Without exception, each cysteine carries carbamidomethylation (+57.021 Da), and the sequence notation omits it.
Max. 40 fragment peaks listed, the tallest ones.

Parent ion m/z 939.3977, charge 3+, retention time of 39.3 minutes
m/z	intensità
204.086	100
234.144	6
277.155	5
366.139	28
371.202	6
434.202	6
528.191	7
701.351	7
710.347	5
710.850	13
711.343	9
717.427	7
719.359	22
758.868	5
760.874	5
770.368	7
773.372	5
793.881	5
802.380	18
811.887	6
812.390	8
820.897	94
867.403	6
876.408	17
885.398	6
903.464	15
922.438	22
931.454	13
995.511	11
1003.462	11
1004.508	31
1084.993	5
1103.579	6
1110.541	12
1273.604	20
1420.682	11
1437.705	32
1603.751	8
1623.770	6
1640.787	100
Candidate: GYN[Glycan:HexNAc2Hex6]VTGTFNIHSK [0.90]
PTMs: an N-glycan of composition HexNAc2Hex6 on N3 | Formula: C116H182N20O60 | Intensity explained: 69% | Protein match: Apolipophorins (100120378, A0A7M7G5E8) | Position in protein: 2270-2282 | Measured neutral mass: 2815.171 Da
What each peak is: 204.086 HexNAc oxonium; 1640.787 Y1; 820.897 Y1^2+; 1437.705 Y0; 1004.508 y9; 366.139 HexHexNAc oxonium; 719.359 Y0^2+; 922.438 Y2^2+; 903.464 y8; 1003.462 Y3^2+; 528.191 Hex2HexNAc oxonium; 434.202 b4; 1103.579 y10; 234.144 y2; 371.202 y3

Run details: Species of origin: Nasonia vitripennis. The digestion used trypsin. Instrument = Q Exactive HF.